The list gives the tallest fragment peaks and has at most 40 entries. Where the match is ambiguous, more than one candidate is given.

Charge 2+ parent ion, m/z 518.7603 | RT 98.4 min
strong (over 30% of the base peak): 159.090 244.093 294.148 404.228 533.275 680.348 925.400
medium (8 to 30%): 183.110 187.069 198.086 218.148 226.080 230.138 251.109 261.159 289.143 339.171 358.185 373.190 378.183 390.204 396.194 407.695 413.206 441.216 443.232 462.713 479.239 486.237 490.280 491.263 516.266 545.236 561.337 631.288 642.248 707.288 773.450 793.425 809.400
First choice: ENLFEWAK
How sure: firm
Formula: C49H69N11O14 | Calculated monoisotopic mass: 1035.5025 Da | Precursor error: +3.4 ppm | Bonds covered: 5 of 7 | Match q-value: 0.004 | Cleavage: one end was not made by the enzyme | Order taken from the database: E1-N2, A7-K8
Labelled peaks:
218.148 y2 +AK
404.228 y3 +W
533.275 y4 +E
680.348 y5 +F
793.425 y6 +L
244.093 b2 +EN
226.080 b2-18
339.171 b3-18
486.237 b4-18
261.159 int(LF)
390.204 int(LFE)
159.090 imm W

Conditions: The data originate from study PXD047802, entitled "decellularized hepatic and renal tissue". Organism: Mus musculus. The study characterizes the extracellular matrix proteome (matrisome) of mouse liver and kidney scaffolds produced by whole-organ perfusion decellularization. Decellularized liver and kidney scaffolds were analyzed by label-free shotgun proteomics to compare tissue-specific matrisome composition. Protein cleavage by trypsin. The measurements were made on impact II.